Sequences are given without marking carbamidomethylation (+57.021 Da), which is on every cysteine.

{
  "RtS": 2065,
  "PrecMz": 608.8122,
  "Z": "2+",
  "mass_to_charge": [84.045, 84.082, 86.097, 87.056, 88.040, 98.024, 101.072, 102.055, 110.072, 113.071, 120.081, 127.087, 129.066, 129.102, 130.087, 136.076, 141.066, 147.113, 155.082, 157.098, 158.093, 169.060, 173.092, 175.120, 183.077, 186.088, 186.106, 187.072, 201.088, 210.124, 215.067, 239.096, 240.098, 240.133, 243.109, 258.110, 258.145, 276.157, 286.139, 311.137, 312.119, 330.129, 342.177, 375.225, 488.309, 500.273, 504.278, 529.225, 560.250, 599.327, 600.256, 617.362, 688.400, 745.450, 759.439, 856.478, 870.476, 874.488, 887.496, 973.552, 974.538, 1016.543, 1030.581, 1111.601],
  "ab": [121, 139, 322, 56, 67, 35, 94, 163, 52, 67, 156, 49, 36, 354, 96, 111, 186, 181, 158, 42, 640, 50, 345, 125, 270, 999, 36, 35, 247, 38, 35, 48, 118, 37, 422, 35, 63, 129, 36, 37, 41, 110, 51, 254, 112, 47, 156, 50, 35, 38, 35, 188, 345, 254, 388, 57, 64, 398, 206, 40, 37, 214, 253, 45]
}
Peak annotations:
y1 175.120
y4 504.278
y5 617.362
y6 688.400
y7 759.439
y8 887.496
y9 1016.543
b2 201.088
b3 330.129
b5 529.225
b6 600.256
y1-NH3 158.093
y8-NH3 870.476
b2-H2O 183.077
b3-H2O 312.119
a1 102.055
a2 173.092
int EQ-H2O 240.098
int EQ 258.110
immonium E-H2O 84.045
immonium L/I 86.097
immonium Q 101.072
Match: (+42.01)-SAEQAALEVTR (80%); other (20%)
Neutral mass: 1215.610 Da

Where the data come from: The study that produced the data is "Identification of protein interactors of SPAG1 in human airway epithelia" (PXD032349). The sample is from Homo sapiens. The proteins had been digested by trypsin. Instrument: Q Exactive HF; fragmentation: HCD.